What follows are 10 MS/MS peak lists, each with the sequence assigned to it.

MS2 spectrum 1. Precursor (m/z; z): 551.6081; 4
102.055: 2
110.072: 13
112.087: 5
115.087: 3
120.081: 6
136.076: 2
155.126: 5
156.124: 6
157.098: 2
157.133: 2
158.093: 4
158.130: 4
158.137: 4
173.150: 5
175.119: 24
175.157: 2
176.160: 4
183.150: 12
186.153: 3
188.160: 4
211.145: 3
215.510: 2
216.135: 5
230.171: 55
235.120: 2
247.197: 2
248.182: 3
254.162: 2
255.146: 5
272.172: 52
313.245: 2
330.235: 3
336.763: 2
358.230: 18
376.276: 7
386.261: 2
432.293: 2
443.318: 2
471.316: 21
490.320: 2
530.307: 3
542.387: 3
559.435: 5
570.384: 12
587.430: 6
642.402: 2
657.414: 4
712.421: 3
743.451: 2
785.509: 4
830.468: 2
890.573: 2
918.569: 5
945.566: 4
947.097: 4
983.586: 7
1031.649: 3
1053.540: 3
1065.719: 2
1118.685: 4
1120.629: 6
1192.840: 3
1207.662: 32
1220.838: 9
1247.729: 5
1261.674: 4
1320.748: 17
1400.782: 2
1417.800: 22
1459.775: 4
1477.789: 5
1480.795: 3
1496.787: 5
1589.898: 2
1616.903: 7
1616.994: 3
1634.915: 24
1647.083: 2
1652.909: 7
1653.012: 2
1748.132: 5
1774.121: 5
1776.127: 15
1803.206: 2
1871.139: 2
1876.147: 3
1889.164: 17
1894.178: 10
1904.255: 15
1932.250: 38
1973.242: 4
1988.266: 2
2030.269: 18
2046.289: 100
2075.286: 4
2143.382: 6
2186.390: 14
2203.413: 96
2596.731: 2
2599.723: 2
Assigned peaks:
E immonium: 102.055
R-NH3 immonium: 112.087
Y immonium: 136.076
y1-NH3: 158.093
y1: 175.119
whole tag: 230.171
y2-H2O: 254.162
y2-NH3: 255.146
y2: 272.172
b3 2+: 432.293
a1: 559.435
b1: 587.430
y9-H2O 2+: 743.451
y7: 983.586
a4: 1192.840
b4: 1220.838
y10: 1616.994
b8: 1803.206
a9: 1904.255
b9: 1932.250
parent: 2203.413
Proposed sequence: [+229.1629]-K[+229.1629]LYK[+229.1629]PGAK[+229.1629]EPR, probability 99%
PTMs: a TMT 6/10/11-plex tag on the N-terminus, a TMT 6/10/11-plex tag on K1, a TMT 6/10/11-plex tag on K4 and a TMT 6/10/11-plex tag on K8
Precursor mass error: +0.4 ppm
Share of listed intensity explained: 37%
Protein match: Neuferricin (CYB5D2, Q8WUJ1)
Species: Homo sapiens

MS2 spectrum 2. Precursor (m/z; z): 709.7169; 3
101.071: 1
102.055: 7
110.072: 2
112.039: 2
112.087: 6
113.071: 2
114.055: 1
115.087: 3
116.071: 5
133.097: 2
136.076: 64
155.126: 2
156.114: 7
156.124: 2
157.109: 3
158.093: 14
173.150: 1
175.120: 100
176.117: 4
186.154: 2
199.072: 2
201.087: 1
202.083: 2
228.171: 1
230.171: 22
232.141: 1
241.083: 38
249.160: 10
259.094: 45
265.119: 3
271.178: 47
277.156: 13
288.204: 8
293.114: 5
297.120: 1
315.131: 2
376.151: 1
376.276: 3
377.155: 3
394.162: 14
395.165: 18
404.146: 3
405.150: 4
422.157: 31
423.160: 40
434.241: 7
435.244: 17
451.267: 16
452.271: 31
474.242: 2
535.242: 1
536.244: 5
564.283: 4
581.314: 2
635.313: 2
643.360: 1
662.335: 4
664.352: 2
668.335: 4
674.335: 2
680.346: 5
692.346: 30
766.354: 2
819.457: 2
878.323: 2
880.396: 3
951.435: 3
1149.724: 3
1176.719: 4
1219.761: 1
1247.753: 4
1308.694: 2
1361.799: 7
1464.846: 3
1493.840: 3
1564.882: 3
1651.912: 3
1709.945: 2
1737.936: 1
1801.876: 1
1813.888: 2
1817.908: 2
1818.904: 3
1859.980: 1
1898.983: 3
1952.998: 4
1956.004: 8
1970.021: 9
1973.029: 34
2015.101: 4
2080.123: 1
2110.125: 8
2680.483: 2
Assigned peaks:
Q immonium: 101.071
R-NH3 immonium: 112.087
b1: 114.055
y1-H2O: 157.109
y1-NH3: 158.093
y1: 175.120
b2: 201.087
whole tag: 230.171
b3-H2O: 297.120
b3: 315.131
y6: 635.313
y7: 766.354
b5: 819.457
y8: 880.396
y9: 951.435
b6: 1176.719
a7: 1219.761
b7: 1247.753
y10: 1308.694
b8: 1361.799
a12: 1709.945
b12: 1737.936
Proposed sequence: [+42.0106]-ASNFK[+229.1629]K[+229.1629]ANMASSSQR, probability 99%
PTMs: acetylation on the N-terminus, a TMT 6/10/11-plex tag on K5 and a TMT 6/10/11-plex tag on K6
Precursor mass error: -0.9 ppm
Share of listed intensity explained: 23%
Protein match: Centrin-2 (CETN2, P41208)
Species: Homo sapiens

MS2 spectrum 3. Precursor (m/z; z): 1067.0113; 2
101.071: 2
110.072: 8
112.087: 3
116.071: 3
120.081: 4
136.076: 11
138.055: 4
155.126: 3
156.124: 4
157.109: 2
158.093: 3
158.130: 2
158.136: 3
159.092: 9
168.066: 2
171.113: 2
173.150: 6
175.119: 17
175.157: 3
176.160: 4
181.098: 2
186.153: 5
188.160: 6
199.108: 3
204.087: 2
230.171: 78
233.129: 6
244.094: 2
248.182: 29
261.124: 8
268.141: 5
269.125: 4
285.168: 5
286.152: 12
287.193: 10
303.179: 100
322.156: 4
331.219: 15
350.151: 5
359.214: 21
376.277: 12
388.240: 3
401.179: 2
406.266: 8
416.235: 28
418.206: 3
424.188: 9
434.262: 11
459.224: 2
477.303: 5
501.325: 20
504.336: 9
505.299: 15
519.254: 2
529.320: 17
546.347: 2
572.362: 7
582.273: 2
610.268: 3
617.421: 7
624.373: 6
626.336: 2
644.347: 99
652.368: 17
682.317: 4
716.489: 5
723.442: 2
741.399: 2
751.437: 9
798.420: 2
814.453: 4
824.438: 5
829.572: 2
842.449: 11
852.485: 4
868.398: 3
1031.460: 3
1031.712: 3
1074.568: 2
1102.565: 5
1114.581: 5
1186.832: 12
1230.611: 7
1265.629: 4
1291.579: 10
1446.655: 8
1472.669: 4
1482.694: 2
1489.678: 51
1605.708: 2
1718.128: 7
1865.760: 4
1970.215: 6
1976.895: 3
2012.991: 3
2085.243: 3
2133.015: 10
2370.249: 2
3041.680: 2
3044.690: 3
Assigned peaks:
Q immonium: 101.071
R-NH3 immonium: 112.087
Y immonium: 136.076
y1-H2O: 157.109
y1-NH3: 158.093
W immonium: 159.092
internal GI: 171.113
y1: 175.119
internal PT-H2O: 181.098
internal PT: 199.108
whole tag: 230.171
internal PY-CO: 233.129
internal DQ: 244.094
internal PY: 261.124
y2-H2O: 285.168
y2-NH3: 286.152
y2: 303.179
internal YW-CO: 322.156
a1: 331.219
internal YW: 350.151
b1: 359.214
a2: 388.240
y3-NH3: 401.179
b2: 416.235
y3: 418.206
internal PYY: 424.188
internal PTPY: 459.224
a3: 501.325
y4: 519.254
b3: 529.320
internal PYYW: 610.268
b4-H2O: 626.336
b4: 644.347
y5: 682.317
b5: 741.399
a6: 814.453
b6-H2O: 824.438
b6: 842.449
y6: 868.398
y7: 1031.460
a8: 1074.568
b8: 1102.565
b9: 1265.629
y9: 1291.579
y11: 1489.678
parent: 2133.015
Proposed sequence: [+229.1629]-EGIDPTPYYWYTDQR, probability 99%
PTMs: a TMT 6/10/11-plex tag on the N-terminus
Precursor mass error: +1.3 ppm
Share of listed intensity explained: 66%
Protein match: Asparagine--tRNA ligase, cytoplasmic (NARS1, O43776)
Species: Homo sapiens

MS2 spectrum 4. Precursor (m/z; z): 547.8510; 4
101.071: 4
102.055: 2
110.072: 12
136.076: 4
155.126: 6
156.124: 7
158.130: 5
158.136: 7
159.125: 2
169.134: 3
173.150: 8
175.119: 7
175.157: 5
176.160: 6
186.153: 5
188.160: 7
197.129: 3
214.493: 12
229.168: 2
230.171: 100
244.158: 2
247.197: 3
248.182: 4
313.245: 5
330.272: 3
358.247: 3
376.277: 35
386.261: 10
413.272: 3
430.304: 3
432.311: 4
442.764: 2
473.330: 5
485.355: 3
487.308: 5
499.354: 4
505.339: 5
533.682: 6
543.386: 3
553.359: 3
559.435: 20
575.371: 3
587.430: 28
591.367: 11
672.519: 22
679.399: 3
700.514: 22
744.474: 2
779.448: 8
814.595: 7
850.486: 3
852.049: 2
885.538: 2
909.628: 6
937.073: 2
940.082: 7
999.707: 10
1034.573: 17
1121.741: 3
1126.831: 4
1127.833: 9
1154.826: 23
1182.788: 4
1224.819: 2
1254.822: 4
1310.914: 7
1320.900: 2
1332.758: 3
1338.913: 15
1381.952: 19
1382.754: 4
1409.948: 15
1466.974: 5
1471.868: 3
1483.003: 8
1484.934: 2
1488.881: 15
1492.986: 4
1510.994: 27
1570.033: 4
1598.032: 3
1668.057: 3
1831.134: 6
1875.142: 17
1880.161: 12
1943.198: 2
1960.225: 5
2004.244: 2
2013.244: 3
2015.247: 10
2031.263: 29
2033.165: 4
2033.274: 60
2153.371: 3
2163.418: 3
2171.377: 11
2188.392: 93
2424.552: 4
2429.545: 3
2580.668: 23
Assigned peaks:
Q immonium: 101.071
whole tag: 230.171
y2-NH3 2+: 244.158
y1: 376.277
y2-NH3: 487.308
a1: 559.435
b1: 587.430
y3: 591.367
a2: 672.519
b2: 700.514
y5: 779.448
y6: 850.486
y8: 1034.573
a4: 1126.831
b4: 1154.826
a6: 1310.914
b6-H2O: 1320.900
b6: 1338.913
a7: 1381.952
b7: 1409.948
y10-NH3: 1471.868
a8: 1483.003
y10: 1488.881
b8-H2O: 1492.986
b8: 1510.994
a9: 1570.033
b9: 1598.032
parent: 2188.392
Proposed sequence: [+229.1629]-K[+229.1629]LPK[+229.1629]PSATSSQK[+229.1629], probability 99%
PTMs: a TMT 6/10/11-plex tag on the N-terminus, a TMT 6/10/11-plex tag on K1, a TMT 6/10/11-plex tag on K4 and a TMT 6/10/11-plex tag on K12
Precursor mass error: -0.6 ppm
Share of listed intensity explained: 54%
Protein match: Isoform 3 of Outer dense fiber protein 2 (ODF2, Q5BJF6-3)
Species: Homo sapiens

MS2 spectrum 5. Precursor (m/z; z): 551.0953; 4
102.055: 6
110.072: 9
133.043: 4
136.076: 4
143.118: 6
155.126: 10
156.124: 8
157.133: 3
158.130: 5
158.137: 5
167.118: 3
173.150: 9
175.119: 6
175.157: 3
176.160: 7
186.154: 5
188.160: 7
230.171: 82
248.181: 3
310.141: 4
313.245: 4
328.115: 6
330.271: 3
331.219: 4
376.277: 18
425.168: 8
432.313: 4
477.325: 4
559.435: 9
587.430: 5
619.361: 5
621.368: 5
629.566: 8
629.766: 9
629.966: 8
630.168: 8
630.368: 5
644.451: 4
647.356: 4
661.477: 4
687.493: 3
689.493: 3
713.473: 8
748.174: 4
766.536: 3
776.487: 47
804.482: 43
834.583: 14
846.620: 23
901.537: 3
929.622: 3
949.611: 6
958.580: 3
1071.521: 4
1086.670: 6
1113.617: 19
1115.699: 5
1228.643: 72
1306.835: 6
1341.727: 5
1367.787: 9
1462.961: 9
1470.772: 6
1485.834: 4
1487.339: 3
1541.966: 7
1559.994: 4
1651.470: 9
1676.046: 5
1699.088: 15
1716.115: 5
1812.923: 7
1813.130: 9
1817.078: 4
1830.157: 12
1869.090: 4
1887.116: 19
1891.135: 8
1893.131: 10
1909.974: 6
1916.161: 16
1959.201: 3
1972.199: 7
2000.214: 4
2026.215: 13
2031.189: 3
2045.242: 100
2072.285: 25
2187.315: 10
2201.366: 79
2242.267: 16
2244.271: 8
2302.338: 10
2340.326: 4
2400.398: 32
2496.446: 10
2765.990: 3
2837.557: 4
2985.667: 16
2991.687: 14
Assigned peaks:
H immonium: 110.072
whole tag: 230.171
b1: 331.219
y1: 376.277
y2: 477.325
y3: 834.583
b4: 929.622
y4: 949.611
y5: 1086.670
b5: 1115.699
b7: 1367.787
parent: 2201.366
Proposed sequence: [+229.1629]-TLQK[+229.1629]WHDK[+229.1629]TK[+229.1629], probability 90%
PTMs: a TMT 6/10/11-plex tag on the N-terminus, a TMT 6/10/11-plex tag on K4, a TMT 6/10/11-plex tag on K8 and a TMT 6/10/11-plex tag on K10
Precursor mass error: +0.8 ppm
Share of listed intensity explained: 21%
Protein match: Protein AATF (AATF, Q9NY61)
Species: Homo sapiens

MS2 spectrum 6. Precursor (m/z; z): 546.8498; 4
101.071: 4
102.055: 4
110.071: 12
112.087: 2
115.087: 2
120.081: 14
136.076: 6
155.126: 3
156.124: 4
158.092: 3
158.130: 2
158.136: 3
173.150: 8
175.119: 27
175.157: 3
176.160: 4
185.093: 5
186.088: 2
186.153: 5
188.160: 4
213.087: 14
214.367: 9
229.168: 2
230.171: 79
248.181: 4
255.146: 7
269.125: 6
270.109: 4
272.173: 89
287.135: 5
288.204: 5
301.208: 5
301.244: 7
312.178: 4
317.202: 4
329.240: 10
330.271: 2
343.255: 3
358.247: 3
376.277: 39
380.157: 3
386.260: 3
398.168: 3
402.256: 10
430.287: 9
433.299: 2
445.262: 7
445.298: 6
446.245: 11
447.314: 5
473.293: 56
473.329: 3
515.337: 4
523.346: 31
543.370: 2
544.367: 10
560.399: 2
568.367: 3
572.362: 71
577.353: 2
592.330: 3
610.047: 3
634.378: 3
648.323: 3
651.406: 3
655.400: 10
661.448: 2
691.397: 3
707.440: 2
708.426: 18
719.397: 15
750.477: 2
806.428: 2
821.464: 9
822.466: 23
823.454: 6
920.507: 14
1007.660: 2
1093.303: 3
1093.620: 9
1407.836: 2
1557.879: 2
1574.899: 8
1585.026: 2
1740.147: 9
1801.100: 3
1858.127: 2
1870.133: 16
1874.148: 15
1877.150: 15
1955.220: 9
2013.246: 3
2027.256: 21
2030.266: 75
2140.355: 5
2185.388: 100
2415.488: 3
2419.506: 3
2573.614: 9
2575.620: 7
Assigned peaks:
Y immonium: 136.076
whole tag: 230.171
y1: 376.277
y2-NH3: 430.287
b2: 446.245
y2: 447.314
y3-NH3: 543.370
y3: 560.399
y4: 661.448
Proposed sequence: [+229.1629]-TDIYSK[+229.1629]K[+229.1629]TLAK[+229.1629], probability 90%
PTMs: a TMT 6/10/11-plex tag on the N-terminus, a TMT 6/10/11-plex tag on K6, a TMT 6/10/11-plex tag on K7 and a TMT 6/10/11-plex tag on K11
Precursor mass error: +0.0 ppm
Share of listed intensity explained: 14%
Protein match: SWI/SNF complex subunit SMARCC1 (SMARCC1, Q92922)
Species: Homo sapiens

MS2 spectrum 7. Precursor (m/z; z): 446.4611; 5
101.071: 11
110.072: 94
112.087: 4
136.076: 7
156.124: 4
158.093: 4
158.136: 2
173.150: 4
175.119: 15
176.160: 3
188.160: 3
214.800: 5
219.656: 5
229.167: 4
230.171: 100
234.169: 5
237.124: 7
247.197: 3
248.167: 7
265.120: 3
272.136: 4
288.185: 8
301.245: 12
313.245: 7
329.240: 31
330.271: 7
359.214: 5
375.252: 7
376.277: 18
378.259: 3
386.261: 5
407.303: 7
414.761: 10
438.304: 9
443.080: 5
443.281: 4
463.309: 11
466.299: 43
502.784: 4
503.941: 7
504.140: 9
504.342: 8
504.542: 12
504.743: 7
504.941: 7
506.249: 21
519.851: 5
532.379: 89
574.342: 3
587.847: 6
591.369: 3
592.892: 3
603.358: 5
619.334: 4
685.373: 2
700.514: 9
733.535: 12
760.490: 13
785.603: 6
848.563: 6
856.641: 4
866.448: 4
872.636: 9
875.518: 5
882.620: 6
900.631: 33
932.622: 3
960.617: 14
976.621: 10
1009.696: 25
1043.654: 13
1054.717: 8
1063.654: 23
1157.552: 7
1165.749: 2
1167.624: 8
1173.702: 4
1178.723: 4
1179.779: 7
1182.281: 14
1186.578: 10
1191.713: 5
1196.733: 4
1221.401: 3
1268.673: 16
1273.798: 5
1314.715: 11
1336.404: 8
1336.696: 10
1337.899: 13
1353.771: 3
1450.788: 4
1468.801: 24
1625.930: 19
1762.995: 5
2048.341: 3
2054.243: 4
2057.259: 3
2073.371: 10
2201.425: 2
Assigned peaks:
H immonium: 110.072
R-NH3 immonium: 112.087
Y immonium: 136.076
y1-NH3: 158.093
y1: 175.119
whole tag: 230.171
a1: 301.245
b1: 329.240
a2: 438.304
b2: 466.299
y6 2+: 502.784
y2: 532.379
b3: 603.358
y4: 760.490
y5: 875.518
a4: 932.622
b4: 960.617
b5-H2O: 1043.654
y7: 1167.624
y8: 1268.673
b7: 1353.771
b8-H2O: 1450.788
b8: 1468.801
y9: 1625.930
y10: 1762.995
Proposed sequence: [+229.1629]-VHHK[+229.1629]TYEDIDK[+229.1629]R, probability 99%
PTMs: a TMT 6/10/11-plex tag on the N-terminus, a TMT 6/10/11-plex tag on K4 and a TMT 6/10/11-plex tag on K11
Precursor mass error: +0.4 ppm
Share of listed intensity explained: 50%
Protein match: Small ribosomal subunit protein mS22 (MRPS22, P82650)
Species: Homo sapiens

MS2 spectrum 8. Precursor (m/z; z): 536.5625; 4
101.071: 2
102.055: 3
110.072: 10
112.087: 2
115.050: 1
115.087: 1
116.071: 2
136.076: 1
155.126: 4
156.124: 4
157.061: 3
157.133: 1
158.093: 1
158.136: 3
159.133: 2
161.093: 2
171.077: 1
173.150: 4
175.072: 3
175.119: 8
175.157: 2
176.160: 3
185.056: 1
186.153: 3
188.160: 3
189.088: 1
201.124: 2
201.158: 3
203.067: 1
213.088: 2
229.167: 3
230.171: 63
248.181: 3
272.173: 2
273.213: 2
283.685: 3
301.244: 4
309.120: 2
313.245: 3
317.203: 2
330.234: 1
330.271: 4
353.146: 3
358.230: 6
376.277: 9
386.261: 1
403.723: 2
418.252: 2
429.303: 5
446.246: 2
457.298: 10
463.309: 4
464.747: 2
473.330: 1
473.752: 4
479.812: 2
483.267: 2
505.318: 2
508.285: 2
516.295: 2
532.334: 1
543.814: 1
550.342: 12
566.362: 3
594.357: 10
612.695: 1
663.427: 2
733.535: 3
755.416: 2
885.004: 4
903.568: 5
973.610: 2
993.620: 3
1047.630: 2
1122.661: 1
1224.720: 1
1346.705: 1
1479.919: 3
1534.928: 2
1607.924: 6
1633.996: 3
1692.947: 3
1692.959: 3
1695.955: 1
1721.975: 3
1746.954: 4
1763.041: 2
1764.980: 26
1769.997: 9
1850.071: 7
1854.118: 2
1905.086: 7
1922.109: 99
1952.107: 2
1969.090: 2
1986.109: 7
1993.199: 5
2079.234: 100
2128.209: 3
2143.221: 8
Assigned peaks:
E immonium: 102.055
whole tag: 230.171
b1: 317.203
y1: 376.277
a2: 418.252
b2: 446.246
y2: 733.535
y4: 993.620
y5: 1122.661
b8-CH4SO: 1346.705
y6: 1479.919
y8-CH4SO: 1633.996
y9-CH4SO: 1763.041
parent: 2143.221
Proposed sequence: [+229.1629]-SEAM[+15.9949]K[+229.1629]EMEK[+229.1629]K[+229.1629], probability 90%
PTMs: a TMT 6/10/11-plex tag on the N-terminus, oxidation on M4, a TMT 6/10/11-plex tag on K5, a TMT 6/10/11-plex tag on K9 and a TMT 6/10/11-plex tag on K10
Precursor mass error: +0.4 ppm
Share of listed intensity explained: 18%
Protein match: Rho-associated protein kinase 2 (ROCK2, O75116)
Species: Homo sapiens

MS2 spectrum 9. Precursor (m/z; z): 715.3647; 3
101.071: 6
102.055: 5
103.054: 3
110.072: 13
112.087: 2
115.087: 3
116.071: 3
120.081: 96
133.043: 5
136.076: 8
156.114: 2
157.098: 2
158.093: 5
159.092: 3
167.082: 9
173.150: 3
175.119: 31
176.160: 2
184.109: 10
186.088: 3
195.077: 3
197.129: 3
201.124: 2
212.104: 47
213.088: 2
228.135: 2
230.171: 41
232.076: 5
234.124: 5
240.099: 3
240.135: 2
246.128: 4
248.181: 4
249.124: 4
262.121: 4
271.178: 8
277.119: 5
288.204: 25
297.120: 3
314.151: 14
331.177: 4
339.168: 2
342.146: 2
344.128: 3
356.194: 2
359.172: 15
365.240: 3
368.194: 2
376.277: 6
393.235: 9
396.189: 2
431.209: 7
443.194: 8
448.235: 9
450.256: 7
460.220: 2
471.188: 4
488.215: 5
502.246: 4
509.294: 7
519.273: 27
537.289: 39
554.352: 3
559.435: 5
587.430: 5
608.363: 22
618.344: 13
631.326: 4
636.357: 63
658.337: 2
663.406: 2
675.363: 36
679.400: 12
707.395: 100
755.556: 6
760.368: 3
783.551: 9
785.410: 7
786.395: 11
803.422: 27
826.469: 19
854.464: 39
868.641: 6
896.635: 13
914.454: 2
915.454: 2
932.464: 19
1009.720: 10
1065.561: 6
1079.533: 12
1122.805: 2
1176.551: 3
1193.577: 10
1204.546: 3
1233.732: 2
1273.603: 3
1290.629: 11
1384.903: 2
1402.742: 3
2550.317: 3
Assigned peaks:
Q immonium: 101.071
E immonium: 102.055
R-NH3 immonium: 112.087
F immonium: 120.081
C(cam) immonium: 133.043
Y immonium: 136.076
internal GV: 157.098
y1-NH3: 158.093
y1: 175.119
internal PN-CO: 184.109
internal QG: 186.088
internal PN: 212.104
internal GVA: 228.135
whole tag: 230.171
internal AC[+57.0215]: 232.076
internal NF-CO: 234.124
internal FE-CO: 249.124
internal NF: 262.121
y2-NH3: 271.178
internal FE: 277.119
y2: 288.204
internal QGVA: 356.194
internal FPN: 359.172
a1: 365.240
b1: 393.235
y3-NH3: 431.209
y3: 448.235
b2: 450.256
internal PNFE: 488.215
y4-NH3: 502.246
a3: 509.294
y4: 519.273
b3: 537.289
a4: 608.363
y5: 618.344
b4: 636.357
y6-NH3: 658.337
y6: 675.363
a5: 679.400
b5: 707.395
y7-NH3: 786.395
y7: 803.422
a6: 826.469
b6: 854.464
y8-H2O: 914.454
y8: 932.464
b8: 1065.561
y9: 1079.533
y10-NH3: 1176.551
y10: 1193.577
y11-NH3: 1273.603
y11: 1290.629
Proposed sequence: [+229.1629]-YGSVAFPNFEQGVAC[+57.0215]LR, probability 99%
PTMs: a TMT 6/10/11-plex tag on the N-terminus and carbamidomethylation on C15
Precursor mass error: -0.0 ppm
Share of listed intensity explained: 81%
Protein match: Alkyldihydroxyacetonephosphate synthase, peroxisomal (AGPS, O00116)
Species: Homo sapiens

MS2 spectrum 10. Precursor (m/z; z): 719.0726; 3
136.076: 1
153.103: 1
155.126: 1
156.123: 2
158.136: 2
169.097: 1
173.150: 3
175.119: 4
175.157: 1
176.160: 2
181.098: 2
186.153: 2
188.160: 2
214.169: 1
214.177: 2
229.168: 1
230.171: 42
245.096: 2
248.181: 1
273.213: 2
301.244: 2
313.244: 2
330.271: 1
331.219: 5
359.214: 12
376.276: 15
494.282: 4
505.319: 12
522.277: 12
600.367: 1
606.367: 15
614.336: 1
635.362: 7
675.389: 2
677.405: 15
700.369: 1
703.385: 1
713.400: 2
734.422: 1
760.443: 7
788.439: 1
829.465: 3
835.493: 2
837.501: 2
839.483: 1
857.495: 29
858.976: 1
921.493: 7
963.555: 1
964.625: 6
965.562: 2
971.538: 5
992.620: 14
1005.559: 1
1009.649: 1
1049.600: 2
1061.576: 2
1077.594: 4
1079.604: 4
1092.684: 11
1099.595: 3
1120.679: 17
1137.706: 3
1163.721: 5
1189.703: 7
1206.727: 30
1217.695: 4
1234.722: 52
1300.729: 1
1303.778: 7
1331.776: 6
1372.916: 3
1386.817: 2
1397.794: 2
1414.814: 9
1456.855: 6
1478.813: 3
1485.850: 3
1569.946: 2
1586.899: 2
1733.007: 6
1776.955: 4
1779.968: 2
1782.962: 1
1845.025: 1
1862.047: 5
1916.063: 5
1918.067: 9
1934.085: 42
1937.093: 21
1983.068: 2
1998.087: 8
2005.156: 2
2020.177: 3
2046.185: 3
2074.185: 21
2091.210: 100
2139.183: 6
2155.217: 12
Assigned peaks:
Y immonium: 136.076
whole tag: 230.171
a1: 331.219
b1: 359.214
y1: 376.276
a2: 494.282
y2: 505.319
b2: 522.277
internal K[+229.1629]QN: 600.367
y3: 606.367
b3: 635.362
y4: 677.405
parent-NH3 3+: 713.400
y5-CH4SO: 760.443
y6-CH4SO: 857.495
y6: 921.493
a4: 964.625
y7-CH4SO: 971.538
b4: 992.620
a5: 1092.684
y8-CH4SO: 1099.595
b5: 1120.679
a6: 1206.727
b6-NH3: 1217.695
b6: 1234.722
a7: 1303.778
b7: 1331.776
b8-CH4SO: 1414.814
y9-CH4SO: 1456.855
b8: 1478.813
b9-CH4SO: 1485.850
y10-CH4SO: 1569.946
b10-CH4SO: 1586.899
y11-CH4SO: 1733.007
parent: 2155.217
Proposed sequence: [+229.1629]-EYIK[+229.1629]QNPM[+15.9949]ATEK[+229.1629], probability 99%
PTMs: a TMT 6/10/11-plex tag on the N-terminus, a TMT 6/10/11-plex tag on K4, oxidation on M8 and a TMT 6/10/11-plex tag on K12
Precursor mass error: -0.2 ppm
Share of listed intensity explained: 54%
Protein match: Sister chromatid cohesion protein PDS5 homolog A (PDS5A, Q29RF7)
Species: Homo sapiens

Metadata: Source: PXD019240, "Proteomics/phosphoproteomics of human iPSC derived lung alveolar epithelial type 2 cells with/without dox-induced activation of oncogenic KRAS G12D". This one is from Homo sapiens. Enzyme: trypsin. Instrument: Q Exactive HF-X. Fragment peaks have been charge-reduced to 1+ wherever their charge could be determined.